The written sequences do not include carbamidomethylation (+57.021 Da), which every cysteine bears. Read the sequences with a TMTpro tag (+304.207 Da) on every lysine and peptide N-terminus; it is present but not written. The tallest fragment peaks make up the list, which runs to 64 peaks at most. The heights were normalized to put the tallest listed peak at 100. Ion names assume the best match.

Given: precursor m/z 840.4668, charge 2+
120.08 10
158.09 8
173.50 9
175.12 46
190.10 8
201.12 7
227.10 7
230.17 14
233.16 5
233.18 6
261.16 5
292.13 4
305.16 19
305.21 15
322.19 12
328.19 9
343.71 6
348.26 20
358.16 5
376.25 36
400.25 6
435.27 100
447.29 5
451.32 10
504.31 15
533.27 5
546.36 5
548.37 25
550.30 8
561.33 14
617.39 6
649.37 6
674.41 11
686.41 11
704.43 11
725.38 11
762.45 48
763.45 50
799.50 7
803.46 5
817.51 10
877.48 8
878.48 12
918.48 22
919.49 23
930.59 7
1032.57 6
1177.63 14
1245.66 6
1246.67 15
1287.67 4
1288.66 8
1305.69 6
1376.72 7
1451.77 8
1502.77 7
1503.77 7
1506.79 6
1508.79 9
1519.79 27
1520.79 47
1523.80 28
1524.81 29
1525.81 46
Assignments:
| m/z | ion |
|---|---|
| 175.12 | y1 +R |
| 322.19 | y2 +F |
| 435.27 | y3 +I |
| 550.30 | y4 +D |
| 649.37 | y5 +V |
| 762.45 | y6 +L |
| 877.48 | y7 +D |
| 376.25 | b1 +A |
| 504.31 | b2 +Q |
| 561.33 | b3 +G |
| 674.41 | b4 +L |
| 803.46 | b5 +E |
| 918.48 | b6 +D |
| 1245.66 | b9 +LVD |
| 158.09 | y1-NH3 |
| 305.16 | y2-NH3 |
| 533.27 | y4-NH3 |
| 348.26 | a1 |
| 233.16 | int(IF-CO) |
| 261.16 | int(IF) |
| 328.19 | int(DLV) |
| 358.16 | int(LED) |
| 120.08 | imm F |
| 305.21 | tag ion |
| 919.49 | b6 13C |
Likeliest peptide: AQGLEDLVDIFR
Certainty: 99%
Mods: only the fixed ones | Theoretical neutral mass: 1678.9215 Da | Precursor error: -1.4 ppm | Matched intensity: 47% | Protein: WD repeat, SAM and U-box domain-containing protein 1 (Wdsub1, Q5FVN8) | Protein's organism: Rattus norvegicus | Neutral mass: 1678.919 Da | Stretches of unproven order: none

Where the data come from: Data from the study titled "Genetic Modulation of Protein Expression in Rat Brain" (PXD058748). Sample origin: Rattus norvegicus. Recorded for this sample: material: whole brain. The digest was prepared with trypsin. Note that the data were acquired on Orbitrap Fusion with HCD fragmentation.